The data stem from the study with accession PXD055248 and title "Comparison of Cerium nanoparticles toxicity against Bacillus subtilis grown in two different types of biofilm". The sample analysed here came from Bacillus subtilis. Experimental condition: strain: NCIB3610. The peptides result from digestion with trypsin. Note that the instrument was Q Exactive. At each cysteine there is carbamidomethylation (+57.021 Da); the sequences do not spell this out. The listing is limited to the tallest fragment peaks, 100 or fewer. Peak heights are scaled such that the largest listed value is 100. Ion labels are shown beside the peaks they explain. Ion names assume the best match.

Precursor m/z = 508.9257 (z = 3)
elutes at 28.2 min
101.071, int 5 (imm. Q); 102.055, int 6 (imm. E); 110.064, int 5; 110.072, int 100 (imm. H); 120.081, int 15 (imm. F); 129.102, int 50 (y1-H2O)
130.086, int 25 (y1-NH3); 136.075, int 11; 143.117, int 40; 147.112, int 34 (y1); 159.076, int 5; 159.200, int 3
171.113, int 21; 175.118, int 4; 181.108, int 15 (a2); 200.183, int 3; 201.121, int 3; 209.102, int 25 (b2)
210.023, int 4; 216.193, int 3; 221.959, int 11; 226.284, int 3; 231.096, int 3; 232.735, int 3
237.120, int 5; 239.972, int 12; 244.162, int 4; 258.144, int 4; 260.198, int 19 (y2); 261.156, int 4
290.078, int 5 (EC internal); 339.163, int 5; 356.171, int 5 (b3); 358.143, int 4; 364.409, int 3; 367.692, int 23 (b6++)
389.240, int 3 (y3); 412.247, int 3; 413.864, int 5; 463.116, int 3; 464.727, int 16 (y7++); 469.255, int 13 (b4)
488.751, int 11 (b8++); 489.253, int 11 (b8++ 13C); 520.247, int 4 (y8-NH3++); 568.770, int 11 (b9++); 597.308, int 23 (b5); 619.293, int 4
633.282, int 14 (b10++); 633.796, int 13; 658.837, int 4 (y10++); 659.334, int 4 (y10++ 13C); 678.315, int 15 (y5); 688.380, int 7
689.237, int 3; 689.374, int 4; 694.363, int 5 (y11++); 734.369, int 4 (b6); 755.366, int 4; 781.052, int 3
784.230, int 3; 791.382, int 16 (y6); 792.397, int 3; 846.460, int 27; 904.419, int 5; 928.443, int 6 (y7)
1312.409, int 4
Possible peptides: {"HAFLQHIECEIK": "99%"}
Calculated monoisotopic mass: 1523.7555 Da; Precursor mass error: -0.1 ppm; Species: Bacillus subtilis; Observed mass: 1523.755 Da